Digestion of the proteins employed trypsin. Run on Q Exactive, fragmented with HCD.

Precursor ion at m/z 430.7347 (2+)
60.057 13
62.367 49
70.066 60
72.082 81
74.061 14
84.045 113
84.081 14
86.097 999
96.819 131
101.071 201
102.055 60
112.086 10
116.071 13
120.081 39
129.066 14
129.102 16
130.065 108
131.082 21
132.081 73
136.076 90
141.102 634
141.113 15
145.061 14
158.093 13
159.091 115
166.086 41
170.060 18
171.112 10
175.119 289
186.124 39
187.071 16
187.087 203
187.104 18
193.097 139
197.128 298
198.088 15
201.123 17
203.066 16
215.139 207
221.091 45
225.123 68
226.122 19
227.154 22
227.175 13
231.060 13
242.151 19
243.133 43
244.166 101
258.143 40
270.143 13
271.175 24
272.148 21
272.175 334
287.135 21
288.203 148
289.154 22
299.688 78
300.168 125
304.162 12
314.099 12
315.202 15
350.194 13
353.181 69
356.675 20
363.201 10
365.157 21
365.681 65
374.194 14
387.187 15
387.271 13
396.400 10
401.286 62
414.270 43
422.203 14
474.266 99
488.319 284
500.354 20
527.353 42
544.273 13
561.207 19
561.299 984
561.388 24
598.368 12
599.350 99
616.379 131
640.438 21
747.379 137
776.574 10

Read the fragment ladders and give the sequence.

Taking the precursor at m/z 430.7347 with its charge of 2+, we get a neutral mass of 859.455 Da.

y series | from C-terminus | start H2O + H+ (19.018):
y1 175.119: +156.101 = R
y2 304.162: +129.043 = E
y4 474.266: +170.104 = a gap that could be A + V, or G + L/I
y5 561.299: +87.033 = S
y6 747.379: +186.080 = W
From the final y ion to the full peptide (MH+): 113.08 = L/I

From these steps alone: LWS<170.104>ER. Read L as L or I.

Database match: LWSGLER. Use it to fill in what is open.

GL accounts for the 170.104 gap (calc. 170.106).
The peptide's calculated mass is 859.455 Da.

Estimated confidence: 95%
Fragment assignments: imm(E-H2O) at 84.045, imm(L/I) at 86.097, imm(E) at 102.055, imm(R-NH3) at 112.086, int SG at 145.061, y1-NH3 at 158.093, imm(W) at 159.091, int GL at 171.112, y1 at 175.119, int LE-CO at 215.139, int LE-H2O at 225.123, int LE at 243.133, int SGL at 258.143, y5-H2O++ at 272.148, a2 at 272.175, y2-NH3 at 287.135, b2 at 300.168, y2 at 304.162, y6-NH3++ at 365.681, y6++ at 374.194, int SGLE at 387.187, y4 at 474.266, y5-NH3 at 544.273, y5 at 561.299, y6 at 747.379